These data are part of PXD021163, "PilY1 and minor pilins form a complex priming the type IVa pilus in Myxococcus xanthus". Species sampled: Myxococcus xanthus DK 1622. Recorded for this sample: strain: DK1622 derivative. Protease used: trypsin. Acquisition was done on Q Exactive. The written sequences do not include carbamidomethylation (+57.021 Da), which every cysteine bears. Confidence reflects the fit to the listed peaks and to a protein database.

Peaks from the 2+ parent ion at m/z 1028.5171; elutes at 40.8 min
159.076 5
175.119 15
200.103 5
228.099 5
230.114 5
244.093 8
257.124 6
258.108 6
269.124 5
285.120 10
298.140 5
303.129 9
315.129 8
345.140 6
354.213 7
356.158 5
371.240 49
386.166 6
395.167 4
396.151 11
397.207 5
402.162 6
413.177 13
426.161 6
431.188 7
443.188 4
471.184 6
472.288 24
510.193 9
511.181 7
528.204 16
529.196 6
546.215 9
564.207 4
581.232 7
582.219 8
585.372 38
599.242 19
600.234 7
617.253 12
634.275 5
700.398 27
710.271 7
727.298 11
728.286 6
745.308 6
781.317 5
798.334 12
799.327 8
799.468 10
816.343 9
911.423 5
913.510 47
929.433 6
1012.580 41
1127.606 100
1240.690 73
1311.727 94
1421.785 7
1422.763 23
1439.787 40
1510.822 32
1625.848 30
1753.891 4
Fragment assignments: 175.12 y1 +R | 371.24 y3 +PV | 472.29 y4 +T | 585.37 y5 +L | 700.40 y6 +D | 799.47 y7 +V | 913.51 y8 +N | 1012.58 y9 +V | 1127.61 y10 +D | 1240.69 y11 +I | 1311.73 y12 +A | 1439.79 y13 +Q | 1510.82 y14 +A | 1625.85 y15 +D | 303.13 b4 | 431.19 b5 +Q | 546.22 b6 +D | 617.25 b7 +A | 745.31 b8 +Q | 816.34 b9 +A | 929.43 b10 +I | 354.21 y3-NH3 | 1421.79 y13-H2O | 1422.76 y13-NH3 | 285.12 b4-H2O | 413.18 b5-H2O | 528.20 b6-H2O | 599.24 b7-H2O | 727.30 b8-H2O | 728.29 b8-NH3 | 798.33 b9-H2O | 799.33 b9-NH3 | 911.42 b10-H2O | 159.08 internal-GT | 200.10 internal-AQ | 230.11 internal-TQ | 244.09 internal-QD | 315.13 internal-QDA | 345.14 internal-TQD | 386.17 internal-DAQA | 402.16 internal-GTQD | 443.19 internal-QDAQ
First choice: GSGTQDAQAIDVNVDLTPVR
How sure: 99%
Formula: C85H142N26O33
Theoretical neutral mass: 2055.0233 Da
Mass error: -1.8 ppm
Explained intensity: 87%
Bonds covered: 15 of 19
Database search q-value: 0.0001
Organism: Myxococcus xanthus
Neutral mass: 2055.020 Da
Order not fixed by the main ion series: G1-T4, P18-V19